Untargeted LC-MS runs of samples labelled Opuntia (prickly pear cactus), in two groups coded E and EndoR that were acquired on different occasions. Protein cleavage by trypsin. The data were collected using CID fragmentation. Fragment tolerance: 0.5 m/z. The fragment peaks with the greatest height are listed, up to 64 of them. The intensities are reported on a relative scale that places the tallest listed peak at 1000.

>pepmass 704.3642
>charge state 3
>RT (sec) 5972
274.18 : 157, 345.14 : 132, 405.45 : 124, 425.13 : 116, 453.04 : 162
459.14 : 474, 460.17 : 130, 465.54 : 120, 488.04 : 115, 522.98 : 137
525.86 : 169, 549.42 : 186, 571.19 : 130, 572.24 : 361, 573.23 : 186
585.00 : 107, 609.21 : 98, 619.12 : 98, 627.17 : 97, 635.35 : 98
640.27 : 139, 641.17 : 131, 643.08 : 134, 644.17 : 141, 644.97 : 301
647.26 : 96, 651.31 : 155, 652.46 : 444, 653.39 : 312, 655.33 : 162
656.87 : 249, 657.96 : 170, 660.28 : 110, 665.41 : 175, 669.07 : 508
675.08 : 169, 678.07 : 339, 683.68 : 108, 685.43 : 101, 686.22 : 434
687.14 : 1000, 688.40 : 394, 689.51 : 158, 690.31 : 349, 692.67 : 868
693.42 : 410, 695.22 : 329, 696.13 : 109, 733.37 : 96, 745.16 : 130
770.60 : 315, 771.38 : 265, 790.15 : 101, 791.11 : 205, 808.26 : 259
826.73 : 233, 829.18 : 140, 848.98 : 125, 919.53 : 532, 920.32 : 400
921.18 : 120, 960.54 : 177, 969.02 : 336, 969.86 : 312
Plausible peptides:
- EGGC(cam)GTFVPLFFNLINAVR, 0.90
Molecular formula: C97H147N25O26S | Share of listed intensity explained: 27% | Cleavages seen: 9 of 18 | Neutral mass: 2110.071 Da
Fragment assignments: 274.18 [y2], 345.14 [y3], 459.14 [y4], 572.24 [y5], 685.43 [y6], 652.46 [y11++], 808.26 [b8], 453.04 [b9++], 656.87 [b12++], 770.60 [b14++], 826.73 [b15++], 919.53 [b17++], 969.02 [b18++], 790.15 [b8-H2O], 460.17 [y4 iso1]